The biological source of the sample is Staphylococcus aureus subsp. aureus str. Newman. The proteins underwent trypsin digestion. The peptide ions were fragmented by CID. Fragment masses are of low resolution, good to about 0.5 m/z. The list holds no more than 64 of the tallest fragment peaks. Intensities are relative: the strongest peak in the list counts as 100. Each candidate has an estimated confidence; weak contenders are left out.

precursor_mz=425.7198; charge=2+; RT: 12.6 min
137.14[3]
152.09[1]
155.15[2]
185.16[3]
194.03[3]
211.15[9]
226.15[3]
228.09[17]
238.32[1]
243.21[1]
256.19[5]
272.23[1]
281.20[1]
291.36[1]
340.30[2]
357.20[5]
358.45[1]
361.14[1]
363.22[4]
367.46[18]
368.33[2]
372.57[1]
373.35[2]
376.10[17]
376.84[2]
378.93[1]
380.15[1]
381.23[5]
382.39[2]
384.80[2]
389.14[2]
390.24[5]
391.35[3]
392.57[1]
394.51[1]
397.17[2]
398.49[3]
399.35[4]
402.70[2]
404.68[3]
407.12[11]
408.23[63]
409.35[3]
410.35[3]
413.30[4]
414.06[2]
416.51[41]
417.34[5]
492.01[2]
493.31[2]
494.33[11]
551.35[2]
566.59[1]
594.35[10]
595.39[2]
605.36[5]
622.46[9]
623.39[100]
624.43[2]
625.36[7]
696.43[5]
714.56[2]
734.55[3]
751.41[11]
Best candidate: VQEMHAK[Label:13C(6)15N(2)] (high, 99%)
Monoisotopic mass: 849.4258 Da
Mass error: -0.9 ppm
Explained intensity: 58%
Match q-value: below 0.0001
Protein match: Flotillin-like protein FloA (floA, A6QHB6)
Residues: 267-273
Precursor neutral mass: 849.425 Da
Residues whose order the peaks leave open: none
Assignments: y1 +K[Label:13C(6)15N(2)] at 155.15; y2 +A at 226.15; y3 +H at 363.22; y4 +M at 494.33; y5 +E at 623.39; y6 +Q at 751.41; y6^2+ at 376.10; b2 +VQ at 228.09; b3 +E at 357.20; b5 +MH at 625.36; b6 +A at 696.43; y1-H2O at 137.14; y5-H2O at 605.36; y6-H2O^2+ at 367.46; b2-NH3 at 211.15; prec-H2O^2+ at 416.51; y5 isotope at 624.43